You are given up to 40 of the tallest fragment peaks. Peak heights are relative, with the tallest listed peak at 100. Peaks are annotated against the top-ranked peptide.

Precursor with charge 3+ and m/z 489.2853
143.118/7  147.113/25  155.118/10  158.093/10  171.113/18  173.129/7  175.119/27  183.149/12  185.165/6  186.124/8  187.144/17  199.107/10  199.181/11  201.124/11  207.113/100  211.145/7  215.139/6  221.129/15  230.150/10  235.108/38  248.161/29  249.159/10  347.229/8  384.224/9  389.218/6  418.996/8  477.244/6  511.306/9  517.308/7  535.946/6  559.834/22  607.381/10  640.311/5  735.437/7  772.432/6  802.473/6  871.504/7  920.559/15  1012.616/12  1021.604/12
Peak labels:
147.113 y1+
171.113 int(PT-CO)
173.129 int(VT-CO)
183.149 int(LP-CO)
186.124 int(GK)
199.107 int(PT)
201.124 int(VT)
207.113 a2+
211.145 int(LP)
230.150 y2-H2O+
235.108 b2+
248.161 y2+
347.229 y3+
384.224 int(PTGK)
389.218 int(QFL)
511.306 y9++
559.834 y10++
607.381 y5+
735.437 y6+
920.559 y8+
1021.604 y9+
First choice: AYLPTGKQFLVTK
Assignment confidence: high
Calculated monoisotopic mass: 1464.8341 Da
Precursor error: +0.0 ppm
Share of listed intensity explained: 67%
From protein: Ubiquitin-like-conjugating enzyme ATG3 (ATG3, A0A3Q2L0A4)
Residues: 65-77
Species: Equus caballus
Residues whose order the peaks leave open: A1-Y2, G6-K7, F9-L10

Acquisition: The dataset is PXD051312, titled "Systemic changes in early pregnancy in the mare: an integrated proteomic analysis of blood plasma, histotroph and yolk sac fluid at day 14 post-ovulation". The analysed material came from Equus caballus. Enzyme used for proteolysis: trypsin. Method used for fragmentation: HCD.